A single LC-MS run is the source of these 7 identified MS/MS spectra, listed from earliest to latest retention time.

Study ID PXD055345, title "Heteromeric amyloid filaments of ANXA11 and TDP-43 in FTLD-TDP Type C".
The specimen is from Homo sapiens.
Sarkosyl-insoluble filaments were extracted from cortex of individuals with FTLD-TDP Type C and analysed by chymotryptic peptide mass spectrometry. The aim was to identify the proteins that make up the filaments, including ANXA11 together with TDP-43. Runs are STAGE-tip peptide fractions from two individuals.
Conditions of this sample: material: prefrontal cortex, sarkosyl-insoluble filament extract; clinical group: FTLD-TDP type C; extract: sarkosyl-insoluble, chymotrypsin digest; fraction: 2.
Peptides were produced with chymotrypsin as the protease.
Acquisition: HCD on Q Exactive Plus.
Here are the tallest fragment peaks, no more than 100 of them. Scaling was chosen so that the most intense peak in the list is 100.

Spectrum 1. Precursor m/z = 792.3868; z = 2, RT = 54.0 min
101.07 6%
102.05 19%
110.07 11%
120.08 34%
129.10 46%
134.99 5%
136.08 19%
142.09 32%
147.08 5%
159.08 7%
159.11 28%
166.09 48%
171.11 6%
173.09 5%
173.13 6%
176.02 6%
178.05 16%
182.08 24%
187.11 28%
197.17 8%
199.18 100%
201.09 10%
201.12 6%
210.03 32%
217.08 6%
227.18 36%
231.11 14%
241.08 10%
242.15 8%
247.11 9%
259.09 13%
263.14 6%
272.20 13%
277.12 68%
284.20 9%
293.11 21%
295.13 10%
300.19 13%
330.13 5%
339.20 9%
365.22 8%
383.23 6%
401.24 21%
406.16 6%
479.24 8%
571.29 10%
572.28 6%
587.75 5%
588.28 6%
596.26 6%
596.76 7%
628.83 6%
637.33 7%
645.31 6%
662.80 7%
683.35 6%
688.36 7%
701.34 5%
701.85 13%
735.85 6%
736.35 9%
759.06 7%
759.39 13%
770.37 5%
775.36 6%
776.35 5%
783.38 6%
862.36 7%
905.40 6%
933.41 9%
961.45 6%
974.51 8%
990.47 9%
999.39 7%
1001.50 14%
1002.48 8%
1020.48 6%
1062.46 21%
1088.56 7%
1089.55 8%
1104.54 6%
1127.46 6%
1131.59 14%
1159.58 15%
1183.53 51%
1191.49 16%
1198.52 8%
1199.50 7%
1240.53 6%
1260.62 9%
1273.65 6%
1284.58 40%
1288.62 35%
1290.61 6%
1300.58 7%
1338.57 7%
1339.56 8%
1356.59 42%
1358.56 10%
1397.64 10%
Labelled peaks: 166.09: y1 +F, 295.13: y2 +E, 1127.46: y9, 1198.52: y10 +A, 1356.59: y12 +GT, 227.18: b2 +LI, 284.20: b3 +G, 1001.50: b9, 1088.56: b10 +S, 1159.58: b11 +A, 1288.62: b12 +E, 277.12: y2-18, 406.16: y3-18, 1338.57: y12-18, 1339.56: y12-17, 571.29: b11-18^2, 199.18: a2, 1131.59: a11, 330.13: int AEE, 101.07: imm Q, 102.05: imm E, 120.08: imm F, 1089.55: b10 13C
Peptide call: LIGTAQRC(cam)TSAEEF selected as M+1
Conf.: fairly high
Could also be: none

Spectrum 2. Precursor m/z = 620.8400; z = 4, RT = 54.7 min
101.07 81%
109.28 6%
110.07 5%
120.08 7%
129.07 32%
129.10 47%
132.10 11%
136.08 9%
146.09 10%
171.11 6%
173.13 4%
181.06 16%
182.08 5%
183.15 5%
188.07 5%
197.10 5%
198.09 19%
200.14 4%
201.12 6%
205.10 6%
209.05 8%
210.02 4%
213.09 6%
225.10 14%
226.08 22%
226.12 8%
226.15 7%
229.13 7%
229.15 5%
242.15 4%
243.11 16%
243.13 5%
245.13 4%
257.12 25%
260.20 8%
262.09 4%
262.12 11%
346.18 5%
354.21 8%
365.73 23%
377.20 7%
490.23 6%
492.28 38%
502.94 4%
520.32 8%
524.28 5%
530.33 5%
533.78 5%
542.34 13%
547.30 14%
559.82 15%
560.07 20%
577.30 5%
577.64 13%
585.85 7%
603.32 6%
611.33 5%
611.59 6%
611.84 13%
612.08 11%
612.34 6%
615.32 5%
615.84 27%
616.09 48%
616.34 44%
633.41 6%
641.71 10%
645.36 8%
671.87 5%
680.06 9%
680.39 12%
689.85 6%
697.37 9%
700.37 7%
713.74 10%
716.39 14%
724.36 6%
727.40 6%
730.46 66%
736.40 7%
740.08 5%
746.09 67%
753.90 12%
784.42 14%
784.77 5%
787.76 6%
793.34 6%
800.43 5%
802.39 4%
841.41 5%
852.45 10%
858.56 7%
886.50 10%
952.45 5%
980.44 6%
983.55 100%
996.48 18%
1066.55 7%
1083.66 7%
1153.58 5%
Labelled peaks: 520.32: y4, 633.41: y5 +I, 730.46: y6 +P, 365.73: y6^2, 858.56: y7 +K, 1083.66: y9 +PQ, 542.34: y9^2, 585.85: y10^2 +S, 680.39: y18^3, 560.07: y20^4 +PT, 243.11: b2 +QN, 225.10: b2-18, 226.08: b2-17, 952.45: b9-17, 802.39: b15-18^2, 101.07: a1, 616.09: parent-18^4, 616.34: parent-17^4, 354.21: int PQK, 120.08: imm F
Peptide call: QNPTDVARSN(deam)PKSPQKPIVRVF selected as M+1
Conf.: fairly high
Could also be: none

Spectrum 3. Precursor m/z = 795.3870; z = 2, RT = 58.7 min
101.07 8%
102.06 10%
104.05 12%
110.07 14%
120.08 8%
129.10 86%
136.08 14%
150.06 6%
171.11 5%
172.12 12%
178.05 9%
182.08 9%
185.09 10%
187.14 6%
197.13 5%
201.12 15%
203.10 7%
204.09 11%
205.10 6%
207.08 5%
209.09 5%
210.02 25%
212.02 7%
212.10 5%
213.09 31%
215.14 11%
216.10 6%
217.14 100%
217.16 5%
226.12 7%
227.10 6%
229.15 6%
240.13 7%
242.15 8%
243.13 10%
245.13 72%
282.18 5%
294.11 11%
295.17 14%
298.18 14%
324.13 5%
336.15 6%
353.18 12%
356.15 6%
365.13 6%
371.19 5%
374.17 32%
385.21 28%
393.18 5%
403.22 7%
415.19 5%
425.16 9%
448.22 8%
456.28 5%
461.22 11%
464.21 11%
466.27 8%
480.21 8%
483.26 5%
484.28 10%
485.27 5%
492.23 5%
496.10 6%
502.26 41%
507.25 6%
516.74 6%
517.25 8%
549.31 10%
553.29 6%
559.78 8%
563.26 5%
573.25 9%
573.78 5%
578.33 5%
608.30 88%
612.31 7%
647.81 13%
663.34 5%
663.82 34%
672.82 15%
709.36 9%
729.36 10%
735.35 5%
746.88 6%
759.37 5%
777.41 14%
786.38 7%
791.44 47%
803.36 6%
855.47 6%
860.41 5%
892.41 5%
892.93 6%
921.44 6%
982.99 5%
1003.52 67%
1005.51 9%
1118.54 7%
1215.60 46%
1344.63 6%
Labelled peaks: 182.08: y1 +Y, 295.17: y2 +I, 507.25: y4 +PD, 663.34: y5 +R, 791.44: y6 +K, 1003.52: y8 +PD, 502.26: y8^2, 1118.54: y9 +D, 559.78: y9^2, 1215.60: y10 +P, 608.30: y10^2, 1344.63: y11 +E, 672.82: y11^2, 729.36: y12^2 +L, 245.13: b2 +ML, 374.17: b3 +E, 647.81: b11^2, 663.82: y11-18^2, 217.14: a2, 786.38: parent-17^2, 185.09: int PD-28, 209.09: int EP-18, 213.09: int PD, 215.14: int LE-28, 227.10: int EP, 243.13: int LE, 425.16: int PDPD, 102.06: imm E, 104.05: imm M, 136.08: imm Y
Peptide call: MLEPDPDKRPDIY selected as M+1
Conf.: high
Could also be: none

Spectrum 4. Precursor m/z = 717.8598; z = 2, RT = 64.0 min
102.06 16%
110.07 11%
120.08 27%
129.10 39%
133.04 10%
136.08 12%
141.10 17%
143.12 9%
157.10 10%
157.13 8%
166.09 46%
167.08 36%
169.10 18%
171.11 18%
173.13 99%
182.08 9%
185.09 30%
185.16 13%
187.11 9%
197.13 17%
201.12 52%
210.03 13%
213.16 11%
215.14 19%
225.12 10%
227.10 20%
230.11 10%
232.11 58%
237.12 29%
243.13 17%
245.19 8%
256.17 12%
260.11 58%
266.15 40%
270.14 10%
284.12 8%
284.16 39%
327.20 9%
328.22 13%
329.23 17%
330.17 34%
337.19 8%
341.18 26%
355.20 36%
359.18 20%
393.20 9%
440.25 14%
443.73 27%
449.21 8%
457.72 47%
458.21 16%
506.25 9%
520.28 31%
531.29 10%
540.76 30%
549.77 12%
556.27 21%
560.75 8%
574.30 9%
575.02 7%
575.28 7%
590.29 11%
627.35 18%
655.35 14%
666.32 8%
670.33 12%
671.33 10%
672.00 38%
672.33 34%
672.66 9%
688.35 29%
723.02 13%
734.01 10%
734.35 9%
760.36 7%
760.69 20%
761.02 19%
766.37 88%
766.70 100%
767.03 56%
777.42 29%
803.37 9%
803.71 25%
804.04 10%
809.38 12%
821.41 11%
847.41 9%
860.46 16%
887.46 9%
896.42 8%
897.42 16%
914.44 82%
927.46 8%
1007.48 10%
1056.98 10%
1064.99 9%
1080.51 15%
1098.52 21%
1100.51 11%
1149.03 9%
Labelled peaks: 166.09: y1 +F, 237.12: y2 +A, 520.28: y5 +PSV, 260.11: b2 +C(cam)V, 359.18: b3 +V, 574.30: b5 +KS, 688.35: b6 +N, 393.20: b7^2 +P, 914.44: b8 +E, 457.72: b8^2, 506.25: b9^2 +P, 1098.52: b10 +S, 549.77: b10^2, 670.33: b6-18, 671.33: b6-17, 896.42: b8-18, 897.42: b8-17, 449.21: b8-17^2, 1080.51: b10-18, 540.76: b10-18^2, 590.29: b11-18^2, 133.04: a1, 232.11: a2, 266.15: int PSV-18, 284.16: int PSV, 355.20: int PSVA, 102.06: imm E, 120.08: imm F, 672.33: b6-17 13C
Peptide call: C(cam)VVKSNPEPSVAF selected as M+1
Conf.: high
Could also be: none

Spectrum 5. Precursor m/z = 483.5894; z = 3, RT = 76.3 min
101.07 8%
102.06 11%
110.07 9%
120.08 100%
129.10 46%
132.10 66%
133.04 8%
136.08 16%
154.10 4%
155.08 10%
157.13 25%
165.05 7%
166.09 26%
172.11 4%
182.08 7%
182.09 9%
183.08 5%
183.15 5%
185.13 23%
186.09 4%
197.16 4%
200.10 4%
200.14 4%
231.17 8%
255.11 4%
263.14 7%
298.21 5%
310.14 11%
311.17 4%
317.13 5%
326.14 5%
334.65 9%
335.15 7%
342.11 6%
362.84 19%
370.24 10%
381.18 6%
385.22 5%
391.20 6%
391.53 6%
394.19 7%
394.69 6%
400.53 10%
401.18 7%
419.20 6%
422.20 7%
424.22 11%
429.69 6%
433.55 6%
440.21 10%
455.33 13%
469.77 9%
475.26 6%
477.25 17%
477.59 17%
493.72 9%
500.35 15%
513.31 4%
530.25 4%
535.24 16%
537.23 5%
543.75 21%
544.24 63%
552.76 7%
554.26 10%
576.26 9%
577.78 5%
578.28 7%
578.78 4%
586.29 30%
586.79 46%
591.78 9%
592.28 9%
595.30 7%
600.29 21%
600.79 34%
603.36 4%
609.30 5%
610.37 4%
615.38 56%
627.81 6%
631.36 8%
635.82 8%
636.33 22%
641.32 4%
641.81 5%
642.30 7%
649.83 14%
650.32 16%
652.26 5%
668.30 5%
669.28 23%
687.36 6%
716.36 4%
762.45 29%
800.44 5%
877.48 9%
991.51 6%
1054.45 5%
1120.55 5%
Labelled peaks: 132.10: y1 +L, 231.17: y2 +V, 500.35: y4 +RL, 615.38: y5 +D, 762.45: y6 +F, 877.48: y7 +D, 991.51: y8 +N, 1120.55: y9 +E, 200.10: b2 +QA, 552.76: b9^2, 609.30: b10^2 +L, 182.09: b2-18, 183.08: b2-17, 311.17: b3-17, 440.21: b4-17, 554.26: b5-17, 668.30: b6-18, 669.28: b6-17, 334.65: b6-18^2, 335.15: b6-17^2, 543.75: b9-18^2, 544.24: b9-17^2, 600.29: b10-18^2, 600.79: b10-17^2, 649.83: b11-18^2, 650.32: b11-17^2, 101.07: a1, 172.11: a2, 477.25: parent-18^3, 477.59: parent-17^3, 200.14: int AK, 385.22: int DRL, 419.20: int FDR, 102.06: imm E, 120.08: imm F
Peptide call: QAKENDFDRLVL selected as M+1
Conf.: high
Could also be: none

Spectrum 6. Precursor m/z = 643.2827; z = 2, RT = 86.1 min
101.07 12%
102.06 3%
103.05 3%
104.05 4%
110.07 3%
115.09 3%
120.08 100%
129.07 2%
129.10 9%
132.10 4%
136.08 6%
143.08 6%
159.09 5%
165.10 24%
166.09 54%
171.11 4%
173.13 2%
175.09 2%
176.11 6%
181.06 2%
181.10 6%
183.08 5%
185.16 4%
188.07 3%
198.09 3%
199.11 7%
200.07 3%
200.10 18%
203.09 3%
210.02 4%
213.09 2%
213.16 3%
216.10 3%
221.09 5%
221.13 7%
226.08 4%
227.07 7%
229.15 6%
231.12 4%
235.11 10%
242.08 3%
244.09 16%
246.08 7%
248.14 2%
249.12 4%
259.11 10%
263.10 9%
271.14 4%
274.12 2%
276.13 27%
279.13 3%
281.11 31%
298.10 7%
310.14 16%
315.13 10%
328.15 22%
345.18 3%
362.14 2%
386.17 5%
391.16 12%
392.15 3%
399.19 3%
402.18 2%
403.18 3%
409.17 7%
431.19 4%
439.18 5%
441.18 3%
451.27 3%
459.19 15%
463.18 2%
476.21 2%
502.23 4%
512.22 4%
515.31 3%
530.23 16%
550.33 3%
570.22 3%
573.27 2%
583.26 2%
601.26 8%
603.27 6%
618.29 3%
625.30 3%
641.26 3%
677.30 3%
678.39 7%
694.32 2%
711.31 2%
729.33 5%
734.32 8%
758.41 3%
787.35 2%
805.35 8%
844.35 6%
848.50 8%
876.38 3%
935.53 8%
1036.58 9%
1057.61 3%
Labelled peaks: 166.09: y1 +F, 281.11: y2 +D, 409.17: y3 +Q, 276.13: b2 +FQ, 603.27: b5 +PTE, 734.32: b6 +M, 805.35: b7 +A, 876.38: b8 +A, 263.10: y2-18, 391.16: y3-18, 392.15: y3-17, 463.18: y4-17, 259.11: b2-17, 787.35: b7-18, 248.14: a2, 271.14: int AAQ, 274.12: int MAA, 310.14: int PTE-18, 315.13: int AQD, 328.15: int PTE, 362.14: int TEM, 386.17: int AAQD, 402.18: int MAAQ, 459.19: int PTEM, 530.23: int PTEMA, 601.26: int PTEMAA, 101.07: imm Q, 102.06: imm E, 104.05: imm M, 120.08: imm F
Peptide call: FQPTEMAAQDF selected as M+1
Conf.: high
Could also be: none

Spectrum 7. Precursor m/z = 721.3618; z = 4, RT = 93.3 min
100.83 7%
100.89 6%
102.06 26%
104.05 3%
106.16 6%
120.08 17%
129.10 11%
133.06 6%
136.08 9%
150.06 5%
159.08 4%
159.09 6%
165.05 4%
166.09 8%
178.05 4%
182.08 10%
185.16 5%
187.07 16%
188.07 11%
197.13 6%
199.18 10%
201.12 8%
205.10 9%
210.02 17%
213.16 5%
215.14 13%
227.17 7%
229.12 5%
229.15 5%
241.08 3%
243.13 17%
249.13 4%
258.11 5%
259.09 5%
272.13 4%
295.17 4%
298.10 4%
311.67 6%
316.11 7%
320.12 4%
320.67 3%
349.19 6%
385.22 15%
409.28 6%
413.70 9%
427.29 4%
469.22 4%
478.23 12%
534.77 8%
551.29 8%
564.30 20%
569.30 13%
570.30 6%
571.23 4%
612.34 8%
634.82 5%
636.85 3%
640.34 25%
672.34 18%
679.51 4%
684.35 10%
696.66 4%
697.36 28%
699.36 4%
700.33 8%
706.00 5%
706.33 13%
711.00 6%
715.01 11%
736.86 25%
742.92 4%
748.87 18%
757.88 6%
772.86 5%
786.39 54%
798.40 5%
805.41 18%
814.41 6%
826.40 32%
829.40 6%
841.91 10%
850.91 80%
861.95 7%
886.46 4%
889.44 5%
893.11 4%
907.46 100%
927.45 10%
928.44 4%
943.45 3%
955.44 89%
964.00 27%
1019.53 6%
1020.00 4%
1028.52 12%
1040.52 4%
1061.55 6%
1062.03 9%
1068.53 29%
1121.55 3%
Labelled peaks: 205.10: y1 +W, 320.12: y2 +D, 564.30: y9^2, 672.34: y11^2 +SE, 736.86: y12^2 +E, 786.39: y13^2 +V, 850.91: y14^2 +E, 907.46: y15^2 +L, 964.00: y16^2 +I, 1028.52: y17^2 +E, 1121.55: y19^2 +GE, 272.13: b2 +RD, 385.22: b3 +L, 569.30: b5 +PS, 640.34: b6 +A, 320.67: b6^2, 697.36: b7 +G, 349.19: b7^2, 826.40: b8 +E, 413.70: b8^2, 955.44: b9 +E, 478.23: b9^2, 1068.53: b10 +I, 534.77: b10^2, 893.11: b24^3, 841.91: y14-18^2, 1020.00: y17-17^2, 551.29: b5-18, 311.67: b6-18^2, 469.22: b9-18^2, 612.34: a6, 927.45: a9, 159.08: int SA, 187.07: int GE, 199.18: int IL-28, 201.12: int DL-28, 215.14: int EI-28, 227.17: int IL, 229.12: int DL, 241.08: int EE-18, 243.13: int EI, 258.11: int AGE, 259.09: int EE, 298.10: int GEE-18, 316.11: int GEE, 571.23: int PSAGEE, 102.06: imm E, 159.09: imm W
Peptide call: RDLPSAGEEILEVESEPRAREVVDW selected as M+1
Conf.: high
Could also be: none